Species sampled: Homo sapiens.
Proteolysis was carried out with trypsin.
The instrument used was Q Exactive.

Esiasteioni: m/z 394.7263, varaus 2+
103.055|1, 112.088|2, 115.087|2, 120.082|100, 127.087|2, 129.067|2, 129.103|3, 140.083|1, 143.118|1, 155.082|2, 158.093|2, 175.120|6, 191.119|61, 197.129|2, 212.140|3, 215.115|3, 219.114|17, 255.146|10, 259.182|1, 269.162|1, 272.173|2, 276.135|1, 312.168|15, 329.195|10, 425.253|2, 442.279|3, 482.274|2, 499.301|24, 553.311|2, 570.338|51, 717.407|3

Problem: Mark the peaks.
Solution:
112.088 → R-NH3 immonium
120.082 → F immonium
127.087 → internal GP-CO
129.067 → internal AG
155.082 → internal GP
158.093 → y1-NH3
175.120 → y1
191.119 → a2
219.114 → b2
255.146 → y2-NH3
272.173 → y2
276.135 → internal FAG
312.168 → y3-NH3
329.195 → y3
425.253 → y4-NH3
442.279 → y4
482.274 → y5-NH3
499.301 → y5
553.311 → y6-NH3
570.338 → y6
717.407 → y7

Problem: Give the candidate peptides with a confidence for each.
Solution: AFAGLGPR (99%)

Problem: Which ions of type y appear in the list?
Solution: y1, y2, y3, y4, y5, y6 and y7.

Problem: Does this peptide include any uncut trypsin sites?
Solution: No site was missed.

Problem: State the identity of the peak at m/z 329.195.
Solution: Ion: y3. m/z: 329.195. Corresponds to the last 3 residues (GPR), charge 1+.

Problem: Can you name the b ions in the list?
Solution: b2.